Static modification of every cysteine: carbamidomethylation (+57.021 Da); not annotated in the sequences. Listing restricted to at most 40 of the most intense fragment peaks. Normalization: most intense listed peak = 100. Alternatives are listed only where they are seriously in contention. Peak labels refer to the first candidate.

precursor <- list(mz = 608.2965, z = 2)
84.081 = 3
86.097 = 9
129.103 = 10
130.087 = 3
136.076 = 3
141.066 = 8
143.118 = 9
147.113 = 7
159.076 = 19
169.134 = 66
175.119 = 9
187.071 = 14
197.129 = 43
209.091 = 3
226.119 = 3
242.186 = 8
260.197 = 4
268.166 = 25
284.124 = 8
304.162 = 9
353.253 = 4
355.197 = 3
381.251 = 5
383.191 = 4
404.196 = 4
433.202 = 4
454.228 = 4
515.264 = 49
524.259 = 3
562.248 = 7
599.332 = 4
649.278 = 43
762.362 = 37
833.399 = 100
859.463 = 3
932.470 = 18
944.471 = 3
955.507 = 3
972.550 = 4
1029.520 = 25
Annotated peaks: immonium L/I 86.097, a2 159.076, internal-PV-CO 169.134, y1 175.119, b2 187.071, internal-PV 197.129, internal-PVA 268.166, b3 284.124, y2 304.162, a4 355.197, internal-PVAL 381.251, b4 383.191, y3 433.202, b5 454.228, y9(2+) 515.264, y4 562.248, y5 649.278, y6 762.362, y7 833.399, y8 932.470, y9 1029.520
Candidate: GEPVALSEEER, secure, 99%
Modified residues: none
Chemical formula: C50H82N14O21
Precursor mass error: +0.5 ppm
Bond coverage: 9 of 10
From protein: Splicing factor 3B subunit 2 (SF3B2, Q13435)
Location: 136-146
Protein's organism: Homo sapiens
Precursor neutral mass: 1214.578 Da
Order not shown by the fragments: G1-E2

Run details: This one is from Homo sapiens. Sample conditions: run type: fraction series; strain: Hep3B; material: cells; health: hepatocellular carcinoma; method: Q Exactive, data-dependent LC-MS/MS; fraction: fraction 6. Tandem mass spectra were obtained by HCD.